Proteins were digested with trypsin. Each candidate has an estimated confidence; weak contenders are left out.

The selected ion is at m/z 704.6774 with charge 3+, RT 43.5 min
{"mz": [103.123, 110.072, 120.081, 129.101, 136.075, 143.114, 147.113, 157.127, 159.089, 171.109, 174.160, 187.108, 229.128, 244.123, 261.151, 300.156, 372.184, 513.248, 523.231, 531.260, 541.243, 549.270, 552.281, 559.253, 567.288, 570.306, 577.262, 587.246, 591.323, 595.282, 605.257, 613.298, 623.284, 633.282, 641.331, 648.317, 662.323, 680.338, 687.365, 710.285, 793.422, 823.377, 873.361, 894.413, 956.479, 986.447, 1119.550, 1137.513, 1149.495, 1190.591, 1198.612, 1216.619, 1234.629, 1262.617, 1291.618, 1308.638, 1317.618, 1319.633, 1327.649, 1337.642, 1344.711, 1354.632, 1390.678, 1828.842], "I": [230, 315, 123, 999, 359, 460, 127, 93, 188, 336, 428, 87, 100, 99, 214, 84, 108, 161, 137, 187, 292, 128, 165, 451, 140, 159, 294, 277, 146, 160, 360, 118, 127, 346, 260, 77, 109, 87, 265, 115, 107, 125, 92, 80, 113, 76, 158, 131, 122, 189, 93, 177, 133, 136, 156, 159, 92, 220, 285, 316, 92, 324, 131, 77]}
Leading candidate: VAIDAWEHAYYLQYQNK - almost certain
Elemental formula: C99H138N24O28
Calculated monoisotopic mass: 2111.0112 Da
Explained intensity: 28%
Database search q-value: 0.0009
Measured neutral mass: 2111.010 Da
Termini: one end was not made by the enzyme
Fragment ions:
110.072 → immonium H
129.101 → y1-H2O
136.075 → immonium Y
147.113 → y1
159.089 → immonium W
261.151 → y2
372.184 → y3-NH3
552.281 → y4
680.338 → y5
793.422 → y6
956.479 → y7
1119.550 → y8
1190.591 → y9
1327.649 → y10
1828.842 → y14